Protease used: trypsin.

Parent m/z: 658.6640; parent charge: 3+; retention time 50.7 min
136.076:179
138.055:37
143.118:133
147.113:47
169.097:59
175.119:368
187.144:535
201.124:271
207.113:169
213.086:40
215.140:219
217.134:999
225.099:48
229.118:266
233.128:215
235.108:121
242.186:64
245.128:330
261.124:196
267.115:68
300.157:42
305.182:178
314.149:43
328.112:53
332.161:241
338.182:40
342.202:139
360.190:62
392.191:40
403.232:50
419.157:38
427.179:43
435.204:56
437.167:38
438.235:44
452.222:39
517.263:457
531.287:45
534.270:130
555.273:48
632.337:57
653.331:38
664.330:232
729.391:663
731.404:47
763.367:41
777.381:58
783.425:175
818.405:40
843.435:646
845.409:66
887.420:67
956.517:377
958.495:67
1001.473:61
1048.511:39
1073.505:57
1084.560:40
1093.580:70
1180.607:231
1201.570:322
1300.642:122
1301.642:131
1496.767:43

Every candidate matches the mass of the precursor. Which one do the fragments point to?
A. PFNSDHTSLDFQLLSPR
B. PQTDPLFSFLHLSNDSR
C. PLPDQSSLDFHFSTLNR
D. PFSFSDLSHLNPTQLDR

D fits best. Matches among the b and y ions: 2 for A, 1 for B, 2 for C and 11 for D.

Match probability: 98%
Assignments:
175.119	y1
201.124	internal LS
207.113	internal FS-CO
217.134	a2
225.099	internal SH
229.118	internal DL
235.108	internal FS
245.128	b2
314.149	b3-H2O
332.161	b3
338.182	internal LSH
403.232	y3
437.167	internal SFSD
452.222	internal SHLN
531.287	y4
555.273	internal PTQLD
632.337	y5
729.391	y6
777.381	b14-H2O++
843.435	y7
956.517	y8
1093.580	y9
1180.607	y10